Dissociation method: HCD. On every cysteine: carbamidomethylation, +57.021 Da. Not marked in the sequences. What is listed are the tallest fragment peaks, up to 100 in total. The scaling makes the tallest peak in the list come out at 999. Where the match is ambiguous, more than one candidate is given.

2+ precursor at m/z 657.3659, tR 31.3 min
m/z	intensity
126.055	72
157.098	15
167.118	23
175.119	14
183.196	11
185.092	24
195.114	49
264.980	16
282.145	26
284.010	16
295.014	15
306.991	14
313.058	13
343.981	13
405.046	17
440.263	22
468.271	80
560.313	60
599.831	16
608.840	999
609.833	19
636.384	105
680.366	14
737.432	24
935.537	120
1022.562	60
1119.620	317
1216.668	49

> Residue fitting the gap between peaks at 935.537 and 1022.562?
Peak-to-peak difference 87.025; matches serine (S), residue mass 87.032.

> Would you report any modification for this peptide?
None to report.

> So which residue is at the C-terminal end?
Arginine (R).

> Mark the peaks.
y12 2+ 608.840
y11 1119.620
y9 935.537
y6 636.384
y9 2+ 468.271
y10 1022.562
y11 2+ 560.313
b2 195.114
y12 1216.668
internal PPS 282.145
internal PS 185.092
y7 737.432
a2 167.118
y4 440.263
y12-H2O 2+ 599.831
internal PS-CO 157.098
y1 175.119

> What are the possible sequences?
PPPSPTTPVPAPR
Certainty: 99%
Other contenders: -

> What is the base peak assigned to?
m/z 608.840 is due to y12 2+, that is, the last 12 residues (PPSPTTPVPAPR), charge 2+.

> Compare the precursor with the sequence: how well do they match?
Compared with the calculated m/z (657.3642), the error amounts to +2.5 ppm.

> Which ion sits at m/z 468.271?
Ion y9 2+ is the peak at m/z 468.271: the last 9 residues (PTTPVPAPR), charge 2+.

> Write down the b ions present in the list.
b2.